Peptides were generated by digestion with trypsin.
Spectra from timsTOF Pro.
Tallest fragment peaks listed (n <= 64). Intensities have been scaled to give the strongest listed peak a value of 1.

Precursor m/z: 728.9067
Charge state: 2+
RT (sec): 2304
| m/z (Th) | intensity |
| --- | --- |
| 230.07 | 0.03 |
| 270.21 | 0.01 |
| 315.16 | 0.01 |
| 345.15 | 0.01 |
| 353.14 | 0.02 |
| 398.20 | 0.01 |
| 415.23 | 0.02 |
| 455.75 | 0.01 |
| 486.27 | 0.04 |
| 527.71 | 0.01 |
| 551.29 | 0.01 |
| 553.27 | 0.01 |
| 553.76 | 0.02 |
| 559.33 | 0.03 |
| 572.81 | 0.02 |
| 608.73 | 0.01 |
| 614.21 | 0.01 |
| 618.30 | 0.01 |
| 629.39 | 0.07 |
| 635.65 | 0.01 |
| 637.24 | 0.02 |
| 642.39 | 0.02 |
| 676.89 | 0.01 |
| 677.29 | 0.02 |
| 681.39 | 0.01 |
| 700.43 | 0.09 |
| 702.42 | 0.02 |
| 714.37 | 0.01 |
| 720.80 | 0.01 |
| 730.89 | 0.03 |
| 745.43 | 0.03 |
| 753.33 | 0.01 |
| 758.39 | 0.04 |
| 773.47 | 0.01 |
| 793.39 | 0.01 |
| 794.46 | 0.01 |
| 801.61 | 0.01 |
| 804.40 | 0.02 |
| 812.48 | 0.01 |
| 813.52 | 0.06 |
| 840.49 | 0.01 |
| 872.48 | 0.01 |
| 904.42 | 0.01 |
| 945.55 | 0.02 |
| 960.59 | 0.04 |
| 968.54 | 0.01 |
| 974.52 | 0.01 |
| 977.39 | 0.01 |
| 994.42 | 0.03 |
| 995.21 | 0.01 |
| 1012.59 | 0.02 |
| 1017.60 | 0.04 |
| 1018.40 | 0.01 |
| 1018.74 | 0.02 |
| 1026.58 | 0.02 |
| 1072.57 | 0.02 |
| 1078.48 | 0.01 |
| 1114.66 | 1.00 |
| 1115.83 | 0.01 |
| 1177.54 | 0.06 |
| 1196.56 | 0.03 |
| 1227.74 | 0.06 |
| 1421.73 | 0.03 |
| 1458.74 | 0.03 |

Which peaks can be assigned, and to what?
1114.66 (y10), 700.43 (y6), 629.39 (y5), 1227.74 (y11), 813.52 (y7), 1017.60 (y9), 960.59 (y8), 486.27 (int. PGFIA), 230.07 (b2), 315.16 (a3)

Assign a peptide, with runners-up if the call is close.
DNIPGFIALIQQK (confidence 0.99)